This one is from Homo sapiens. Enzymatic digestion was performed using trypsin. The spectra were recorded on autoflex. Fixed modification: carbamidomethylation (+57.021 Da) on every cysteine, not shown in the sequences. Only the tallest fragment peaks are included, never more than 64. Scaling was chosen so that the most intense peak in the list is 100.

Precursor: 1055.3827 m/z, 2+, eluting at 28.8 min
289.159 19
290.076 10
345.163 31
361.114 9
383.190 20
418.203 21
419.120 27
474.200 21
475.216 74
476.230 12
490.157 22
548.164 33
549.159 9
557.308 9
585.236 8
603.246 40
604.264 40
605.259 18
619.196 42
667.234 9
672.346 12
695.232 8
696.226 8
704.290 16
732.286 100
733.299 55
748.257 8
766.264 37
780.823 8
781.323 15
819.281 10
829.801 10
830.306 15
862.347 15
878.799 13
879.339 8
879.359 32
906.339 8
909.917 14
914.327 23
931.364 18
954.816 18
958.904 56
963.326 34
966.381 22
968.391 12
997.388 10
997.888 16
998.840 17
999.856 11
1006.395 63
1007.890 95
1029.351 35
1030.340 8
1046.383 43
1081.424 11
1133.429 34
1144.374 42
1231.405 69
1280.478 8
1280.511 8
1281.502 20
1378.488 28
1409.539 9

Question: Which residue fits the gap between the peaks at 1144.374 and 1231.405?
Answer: It works out to 87.031, which fits serine (S) (residue mass 87.032).

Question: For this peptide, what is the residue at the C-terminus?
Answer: Arginine, symbol R.

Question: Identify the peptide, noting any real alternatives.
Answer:
* IACEEEFSDS[+79.9663]EEEGEGGR, probability 0.99

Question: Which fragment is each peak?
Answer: 289.159 [y3], 345.163 [b3], 361.114 [int(ACE)], 418.203 [y4], 419.120 [int(CEE)], 474.200 [b4], 490.157 [int(ACEE)], 548.164 [int(CEEE)], 585.236 [b5-H2O], 603.246 [b5], 604.264 [y6], 704.290 [a6], 732.286 [b6], 733.299 [y7], 862.347 [y8], 879.359 [b7], 914.327 [y16-H3PO4²⁺], 931.364 [y9-H3PO4], 954.816 [y16-NH3²⁺], 963.326 [y16²⁺], 966.381 [b8], 998.840 [y17²⁺], 1006.395 [precursor-H3PO4²⁺], 1029.351 [y9], 1046.383 [precursor-H2O²⁺], 1081.424 [b9], 1133.429 [y11-H3PO4], 1144.374 [y10], 1231.405 [y11], 1280.511 [y12-H3PO4], 1378.488 [y12], 1409.539 [y13-H3PO4]

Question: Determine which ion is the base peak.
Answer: The peak at m/z 732.286 belongs to b6, i.e. the first 6 residues (IACEEE), charge 1+.

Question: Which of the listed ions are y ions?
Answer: y3, y4, y6, y7, y8, y9, y10, y11, y12, y16 and y17.

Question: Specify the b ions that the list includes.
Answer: b3, b4, b5, b6, b7, b8 and b9.

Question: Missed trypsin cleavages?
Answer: Zero missed sites.